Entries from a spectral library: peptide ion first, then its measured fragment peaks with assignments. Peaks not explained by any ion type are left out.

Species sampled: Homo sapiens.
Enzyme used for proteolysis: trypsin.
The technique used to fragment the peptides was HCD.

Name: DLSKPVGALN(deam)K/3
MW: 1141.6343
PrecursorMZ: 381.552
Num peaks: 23
129.1024 74 y1-H2O
130.0865 5 y1-NH3
147.1129 9 y1
169.1336 10 int PV-CO
197.1287 4 int PV
198.1237 7 int SK-H2O
201.1234 100 a2
216.1343 19 int SK
229.1182 9 b2
242.1503 3 int GAL
254.1482 3 int PVG
262.1393 10 y2
325.1874 8 int PVGA
350.2056 17 y7 2+
357.1753 2 int GALN(deam)
375.2238 11 y3
438.2711 5 int PVGAL
446.2603 5 y4
457.7695 4 y9 2+
503.2828 27 y5
553.2979 7 int PVGALN(deam)
602.3513 7 y6
699.4038 65 y7
Probability: 0.99